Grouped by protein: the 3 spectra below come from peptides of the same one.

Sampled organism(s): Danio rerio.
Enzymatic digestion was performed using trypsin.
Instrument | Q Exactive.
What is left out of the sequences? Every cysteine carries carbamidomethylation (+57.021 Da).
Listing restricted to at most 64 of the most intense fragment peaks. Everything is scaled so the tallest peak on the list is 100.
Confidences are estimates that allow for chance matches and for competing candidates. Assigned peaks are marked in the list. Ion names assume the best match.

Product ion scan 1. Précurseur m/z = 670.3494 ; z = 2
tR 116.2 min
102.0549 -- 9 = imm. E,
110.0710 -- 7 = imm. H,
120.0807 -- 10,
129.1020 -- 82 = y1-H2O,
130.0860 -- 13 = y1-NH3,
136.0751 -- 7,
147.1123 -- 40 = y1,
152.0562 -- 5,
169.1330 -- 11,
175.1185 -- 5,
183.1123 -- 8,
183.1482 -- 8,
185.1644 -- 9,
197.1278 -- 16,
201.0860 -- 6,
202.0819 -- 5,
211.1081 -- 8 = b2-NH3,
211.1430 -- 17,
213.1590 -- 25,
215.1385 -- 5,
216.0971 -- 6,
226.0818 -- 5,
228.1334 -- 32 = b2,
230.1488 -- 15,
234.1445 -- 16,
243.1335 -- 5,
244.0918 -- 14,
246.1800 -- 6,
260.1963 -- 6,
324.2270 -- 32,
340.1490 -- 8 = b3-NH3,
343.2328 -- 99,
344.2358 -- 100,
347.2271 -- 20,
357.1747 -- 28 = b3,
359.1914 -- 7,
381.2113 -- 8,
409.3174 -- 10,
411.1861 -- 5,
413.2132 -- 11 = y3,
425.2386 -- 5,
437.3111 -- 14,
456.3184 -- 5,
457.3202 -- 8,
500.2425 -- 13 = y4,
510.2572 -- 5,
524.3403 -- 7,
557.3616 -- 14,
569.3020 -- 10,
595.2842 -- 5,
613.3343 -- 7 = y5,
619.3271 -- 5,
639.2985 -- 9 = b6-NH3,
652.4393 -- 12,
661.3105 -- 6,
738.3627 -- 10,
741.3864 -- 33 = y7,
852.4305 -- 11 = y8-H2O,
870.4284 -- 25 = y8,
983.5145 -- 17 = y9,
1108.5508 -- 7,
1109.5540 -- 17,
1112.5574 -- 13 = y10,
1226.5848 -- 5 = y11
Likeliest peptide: INELEGALSHEK
Chance of being right: 99%

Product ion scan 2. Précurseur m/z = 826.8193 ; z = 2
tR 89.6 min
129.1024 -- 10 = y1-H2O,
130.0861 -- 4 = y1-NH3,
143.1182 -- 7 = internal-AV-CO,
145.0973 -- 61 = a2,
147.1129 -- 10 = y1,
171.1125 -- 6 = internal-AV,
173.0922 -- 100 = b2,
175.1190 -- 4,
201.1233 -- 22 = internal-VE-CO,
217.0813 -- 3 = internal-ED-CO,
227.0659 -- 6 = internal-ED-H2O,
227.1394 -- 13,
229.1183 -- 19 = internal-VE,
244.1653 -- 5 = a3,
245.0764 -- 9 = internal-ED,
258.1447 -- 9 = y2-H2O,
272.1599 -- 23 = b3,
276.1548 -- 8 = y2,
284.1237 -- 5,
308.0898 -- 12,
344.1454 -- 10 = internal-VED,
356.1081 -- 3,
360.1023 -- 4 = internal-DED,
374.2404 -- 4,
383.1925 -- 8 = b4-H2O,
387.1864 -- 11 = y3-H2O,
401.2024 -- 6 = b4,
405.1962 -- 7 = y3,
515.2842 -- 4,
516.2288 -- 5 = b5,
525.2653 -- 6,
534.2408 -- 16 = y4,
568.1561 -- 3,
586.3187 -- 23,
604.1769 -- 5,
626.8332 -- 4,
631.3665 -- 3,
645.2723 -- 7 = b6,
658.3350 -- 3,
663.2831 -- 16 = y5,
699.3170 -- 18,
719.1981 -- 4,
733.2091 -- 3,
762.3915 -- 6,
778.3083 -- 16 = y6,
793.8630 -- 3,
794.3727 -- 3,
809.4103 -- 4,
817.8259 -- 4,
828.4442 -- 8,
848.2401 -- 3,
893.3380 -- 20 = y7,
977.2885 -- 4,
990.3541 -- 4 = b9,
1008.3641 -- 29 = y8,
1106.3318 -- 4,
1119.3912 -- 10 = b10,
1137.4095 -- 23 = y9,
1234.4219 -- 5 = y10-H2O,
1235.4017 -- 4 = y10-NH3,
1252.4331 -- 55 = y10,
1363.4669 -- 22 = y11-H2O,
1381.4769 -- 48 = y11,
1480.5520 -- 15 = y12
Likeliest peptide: TAVEDEDDDEEEEK
Chance of being right: 99%

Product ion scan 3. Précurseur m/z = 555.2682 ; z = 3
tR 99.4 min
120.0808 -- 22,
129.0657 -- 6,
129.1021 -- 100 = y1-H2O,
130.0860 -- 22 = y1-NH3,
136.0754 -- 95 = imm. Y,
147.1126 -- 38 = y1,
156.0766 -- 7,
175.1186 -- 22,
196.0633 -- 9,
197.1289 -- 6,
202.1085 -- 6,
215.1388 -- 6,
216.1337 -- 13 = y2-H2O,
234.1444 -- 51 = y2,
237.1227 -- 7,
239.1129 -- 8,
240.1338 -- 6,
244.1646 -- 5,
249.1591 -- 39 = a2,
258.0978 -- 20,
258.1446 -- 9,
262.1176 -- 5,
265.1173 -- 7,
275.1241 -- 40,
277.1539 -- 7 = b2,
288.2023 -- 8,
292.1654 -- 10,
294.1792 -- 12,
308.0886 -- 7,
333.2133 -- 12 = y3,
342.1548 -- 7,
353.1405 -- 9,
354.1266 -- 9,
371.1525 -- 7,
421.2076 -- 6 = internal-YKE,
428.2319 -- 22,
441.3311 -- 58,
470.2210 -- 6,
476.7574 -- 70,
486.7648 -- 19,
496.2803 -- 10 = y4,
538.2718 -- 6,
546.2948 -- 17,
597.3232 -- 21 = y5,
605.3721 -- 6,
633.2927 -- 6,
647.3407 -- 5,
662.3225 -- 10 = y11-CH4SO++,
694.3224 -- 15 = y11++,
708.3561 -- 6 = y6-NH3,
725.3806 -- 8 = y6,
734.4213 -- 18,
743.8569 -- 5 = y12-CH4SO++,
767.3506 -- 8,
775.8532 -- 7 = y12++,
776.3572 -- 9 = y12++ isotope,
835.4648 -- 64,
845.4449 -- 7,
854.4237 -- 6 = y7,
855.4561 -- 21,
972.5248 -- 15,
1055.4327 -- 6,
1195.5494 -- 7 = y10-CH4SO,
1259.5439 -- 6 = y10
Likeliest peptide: LYKEEM[Oxidation]EQTYVSK
Chance of being right: 99%
Likely also present: HHTEIVFAR/2 at m/z 555.30, with 175.1186 [y1]; 275.1241 [b2]; 605.3721 [y5]; 734.4213 [y6]; 835.4648 [y7]; 972.5248 [y8]

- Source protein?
  Lamin-B1 isoform X1 (lmnb1, A0AC58GIK1).

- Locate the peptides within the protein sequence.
  LYKEEMEQTYVSK (260-272), INELEGALSHEK (322-333), TAVEDEDDDEEEEK (549-562).

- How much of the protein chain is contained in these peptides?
  They cover 7% of the protein, 39 of its 588 residues.